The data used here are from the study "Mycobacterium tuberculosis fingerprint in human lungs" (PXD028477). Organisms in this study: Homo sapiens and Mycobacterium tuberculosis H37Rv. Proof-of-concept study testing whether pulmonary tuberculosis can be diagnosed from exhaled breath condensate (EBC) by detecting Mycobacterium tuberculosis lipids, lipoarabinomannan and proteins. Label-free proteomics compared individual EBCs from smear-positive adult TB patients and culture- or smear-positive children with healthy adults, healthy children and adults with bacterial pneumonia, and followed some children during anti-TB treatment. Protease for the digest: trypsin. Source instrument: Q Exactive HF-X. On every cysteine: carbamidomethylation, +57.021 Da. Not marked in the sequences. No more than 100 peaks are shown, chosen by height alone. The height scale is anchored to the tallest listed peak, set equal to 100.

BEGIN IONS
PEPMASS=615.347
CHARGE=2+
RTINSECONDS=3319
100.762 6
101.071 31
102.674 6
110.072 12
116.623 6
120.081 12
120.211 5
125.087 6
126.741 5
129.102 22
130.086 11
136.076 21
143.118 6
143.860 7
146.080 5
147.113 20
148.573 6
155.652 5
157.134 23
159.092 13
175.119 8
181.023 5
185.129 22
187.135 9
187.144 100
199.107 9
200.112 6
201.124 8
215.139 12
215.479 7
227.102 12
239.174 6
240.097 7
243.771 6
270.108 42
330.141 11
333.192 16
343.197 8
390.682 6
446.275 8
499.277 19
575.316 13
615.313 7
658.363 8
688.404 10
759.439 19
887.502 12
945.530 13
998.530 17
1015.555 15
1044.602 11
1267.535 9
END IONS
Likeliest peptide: TIQQAIELWK
Reliability: 0.99
PTMs: none
Elemental formula: C57H92N14O16
Calculated monoisotopic mass: 1228.6816 Da
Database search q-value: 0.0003
Species: Mycobacterium tuberculosis
Fragment ions: 101.071 [imm(Q)], 129.102 [y1-H2O], 130.086 [y1-NH3], 147.113 [y1], 157.134 [int. AI-CO], 159.092 [imm(W)], 185.129 [int. AI], 187.144 [a2], 215.139 [b2], 333.192 [y2], 343.197 [b3], 446.275 [y3], 499.277 [y8-H2O++], 575.316 [y4], 688.404 [y5], 759.439 [y6], 887.502 [y7], 998.530 [y8-NH3], 1015.555 [y8]